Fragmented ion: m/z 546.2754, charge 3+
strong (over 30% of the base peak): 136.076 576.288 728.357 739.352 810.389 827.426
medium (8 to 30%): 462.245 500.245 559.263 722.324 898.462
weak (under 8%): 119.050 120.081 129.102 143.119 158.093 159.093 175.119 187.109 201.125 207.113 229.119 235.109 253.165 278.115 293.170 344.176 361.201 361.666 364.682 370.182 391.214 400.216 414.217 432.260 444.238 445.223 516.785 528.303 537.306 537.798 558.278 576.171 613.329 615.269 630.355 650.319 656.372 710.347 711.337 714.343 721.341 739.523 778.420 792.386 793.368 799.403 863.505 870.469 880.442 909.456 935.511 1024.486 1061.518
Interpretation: LRDDLDVAYNTWR [near certain]
Chemical formula: C72H109N21O23
Calculated monoisotopic mass: 1635.8005 Da
Matched intensity: 89%
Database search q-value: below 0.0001
Species: Akkermansia muciniphila
Observed mass: 1635.804 Da
Order not shown by the fragments: L1-D4
Fragment matches:
y(1): 175.119
y(2): 361.201
y(3): 462.245
y(4): 576.288
y(5): 739.352
y(5) 2+: 370.182
y(6): 810.389
y(7): 909.456
y(8): 1024.486
b(4): 500.245
b(5): 613.329
b(6): 728.357
b(6) 2+: 364.682
b(7): 827.426
b(7) 2+: 414.217
b(8): 898.462
b(9): 1061.518
y(1)-NH3: 158.093
y(3)-H2O: 444.238
y(3)-NH3: 445.223
y(4)-H2O: 558.278
y(4)-NH3: 559.263
y(5)-H2O: 721.341
y(5)-NH3: 722.324
y(5)-NH3 2+: 361.666
y(6)-NH3: 793.368
b(2)-NH3: 253.165
b(6)-H2O: 710.347
b(6)-NH3: 711.337
a(8): 870.469
int DL-CO: 201.125
int AY-CO: 207.113
int DL: 229.119
int AY: 235.109
int YN: 278.115
immonium Y: 136.076
immonium W: 159.093

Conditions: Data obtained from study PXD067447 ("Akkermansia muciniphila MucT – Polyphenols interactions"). Sample organism: Akkermansia muciniphila ATCC BAA-835. Conditions of this sample: strain: MucT (ATCC BAA-835); material: cells; medium: basal medium; treatment: vehicle control; time: 21 h. Enzymatic digestion was performed using trypsin. Acquisition: HCD on Orbitrap Exploris 480.